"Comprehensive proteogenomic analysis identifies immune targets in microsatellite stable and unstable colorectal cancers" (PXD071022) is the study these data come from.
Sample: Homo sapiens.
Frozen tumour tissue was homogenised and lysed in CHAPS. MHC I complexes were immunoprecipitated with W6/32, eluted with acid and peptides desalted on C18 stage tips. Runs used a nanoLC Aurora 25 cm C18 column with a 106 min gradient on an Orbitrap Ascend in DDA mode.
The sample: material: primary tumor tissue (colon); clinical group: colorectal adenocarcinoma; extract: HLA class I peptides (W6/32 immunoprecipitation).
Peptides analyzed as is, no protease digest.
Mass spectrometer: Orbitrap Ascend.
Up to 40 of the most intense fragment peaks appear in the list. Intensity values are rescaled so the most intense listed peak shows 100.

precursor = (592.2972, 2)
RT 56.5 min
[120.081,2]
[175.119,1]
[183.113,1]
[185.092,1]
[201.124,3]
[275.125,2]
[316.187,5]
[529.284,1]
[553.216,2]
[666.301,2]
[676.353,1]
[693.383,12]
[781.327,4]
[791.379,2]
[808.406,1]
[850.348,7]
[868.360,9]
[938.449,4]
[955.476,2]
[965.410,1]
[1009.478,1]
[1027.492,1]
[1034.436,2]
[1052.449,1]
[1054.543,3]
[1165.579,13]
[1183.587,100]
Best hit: EVFDFSQRR (0.99)
PTMs: none; Chemical formula: C52H78N16O16; Monoisotopic mass: 1182.5782 Da; Matched intensity: 72%; Backbone bonds with an ion: 5 of 8; Protein: Nuclear factor erythroid 2-related factor 2 (NFE2L2, Q16236); Location: 35-43; Species: Homo sapiens; Precursor neutral mass: 1182.580 Da
What each peak is: y1 = 175.119 | y5 = 693.383 | y6 = 808.406 | y7 = 955.476 | y8 = 1054.543 | b8 = 1009.478 | y4-NH3 = 529.284 | y5-NH3 = 676.353 | y6-NH3 = 791.379 | y7-NH3 = 938.449 | a2 = 201.124 | prec = 1183.587 | F immonium = 120.081
Likely also present: HHDYIDSPSL, charge 2, m/z 592.27; its peaks: b2 = 275.125 | y3 = 316.187 | b4 = 553.216 | b5 = 666.301 | b6 = 781.327 | b7 = 868.360 | b8 = 965.410 | b9 = 1052.449